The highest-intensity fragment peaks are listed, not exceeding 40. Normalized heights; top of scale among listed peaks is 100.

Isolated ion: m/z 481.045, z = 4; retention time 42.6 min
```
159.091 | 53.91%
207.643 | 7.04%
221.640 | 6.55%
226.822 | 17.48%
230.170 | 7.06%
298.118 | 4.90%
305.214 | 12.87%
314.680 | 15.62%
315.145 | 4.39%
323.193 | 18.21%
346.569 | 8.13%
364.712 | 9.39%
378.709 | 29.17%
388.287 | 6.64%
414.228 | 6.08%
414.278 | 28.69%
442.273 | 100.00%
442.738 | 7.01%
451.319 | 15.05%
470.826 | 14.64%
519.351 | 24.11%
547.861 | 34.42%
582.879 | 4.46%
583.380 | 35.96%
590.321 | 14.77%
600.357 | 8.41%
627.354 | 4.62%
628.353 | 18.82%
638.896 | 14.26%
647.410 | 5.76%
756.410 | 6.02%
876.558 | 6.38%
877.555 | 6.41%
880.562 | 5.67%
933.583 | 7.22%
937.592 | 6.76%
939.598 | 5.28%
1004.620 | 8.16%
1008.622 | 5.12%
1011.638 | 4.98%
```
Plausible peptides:
* [TMTpro]-HWQAGPGK[TMTpro]K[TMTpro] - 99%
Modified residues: a TMTpro tag on the N-terminus, a TMTpro tag on K8 and a TMTpro tag on K9
Formula: C70[13C]21H144N18[15N]6O20
Calculated monoisotopic mass: 1920.1515 Da
Intensity explained: 75%
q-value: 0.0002
Neutral mass: 1920.151 Da
Residues the ladder does not order: G7-K8
Ions assigned: b1 442.273 | W immonium 159.091 | y6++ 583.380 | y5++ 547.861 | b3++ 378.709 | a1 414.278 | y4++ 519.351 | b2 628.353 | b2++ 314.680 | y1 451.319 | y3++ 470.826 | y7-NH3++ 638.896 | whole tag 305.214 | a2 600.357 | y4+++ 346.569 | b5++ 442.738 | b1++ 221.640 | b4++ 414.228 | b3 756.410 | y7++ 647.410 | int. WQ 315.145

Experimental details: The peptides result from digestion with trypsin. The instrument was Orbitrap Fusion Lumos.